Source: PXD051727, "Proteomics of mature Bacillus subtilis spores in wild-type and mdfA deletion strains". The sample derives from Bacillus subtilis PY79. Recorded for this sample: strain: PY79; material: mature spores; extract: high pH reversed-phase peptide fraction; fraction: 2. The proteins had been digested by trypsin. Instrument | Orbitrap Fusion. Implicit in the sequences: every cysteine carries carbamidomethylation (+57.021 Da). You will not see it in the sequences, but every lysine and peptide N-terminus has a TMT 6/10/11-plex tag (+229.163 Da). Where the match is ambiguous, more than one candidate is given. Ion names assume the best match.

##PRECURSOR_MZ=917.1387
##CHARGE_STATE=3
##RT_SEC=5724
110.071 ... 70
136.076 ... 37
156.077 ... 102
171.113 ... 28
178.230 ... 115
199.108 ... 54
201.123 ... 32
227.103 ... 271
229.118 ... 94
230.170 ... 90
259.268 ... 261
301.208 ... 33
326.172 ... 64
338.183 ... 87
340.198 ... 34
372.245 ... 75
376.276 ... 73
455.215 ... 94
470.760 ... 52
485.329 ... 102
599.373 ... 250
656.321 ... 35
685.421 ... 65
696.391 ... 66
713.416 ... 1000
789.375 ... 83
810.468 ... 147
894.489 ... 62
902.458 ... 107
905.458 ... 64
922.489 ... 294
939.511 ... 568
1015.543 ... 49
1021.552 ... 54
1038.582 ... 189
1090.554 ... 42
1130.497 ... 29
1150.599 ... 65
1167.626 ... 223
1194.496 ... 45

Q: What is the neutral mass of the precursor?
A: Applying (m/z − 1.00728) × 3 yields 2748.394 Da.

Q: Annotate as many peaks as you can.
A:
156.077 → y1
340.198 → y3
656.321 → y6
301.208 → b1
372.245 → b2
485.329 → b3
599.373 → b4
713.416 → b5
810.468 → b6
939.511 → b7
1038.582 → b8
1167.626 → b9
696.391 → b5-NH3
922.489 → b7-NH3
1021.552 → b8-NH3
1150.599 → b9-NH3
685.421 → a5
171.113 → VA internal
199.108 → PE-CO internal
201.123 → EV-CO internal
227.103 → PE internal
229.118 → EV internal
326.172 → PEV internal
455.215 → PEVE internal
110.071 → imm H
230.170 → tag ion

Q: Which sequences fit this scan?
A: {"AALNNPEVEVVAVNDLTDANMLAH": "high, 99%"}

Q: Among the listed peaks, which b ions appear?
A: b1, b2, b3, b4, b5, b6, b7, b8 and b9.

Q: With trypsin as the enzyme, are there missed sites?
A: None present.

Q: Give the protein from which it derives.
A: Glyceraldehyde-3-phosphate dehydrogenase 1 (gapA, P09124), residues 20 to 43.

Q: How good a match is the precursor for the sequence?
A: We calculate m/z 917.1391, so the error is -0.5 ppm.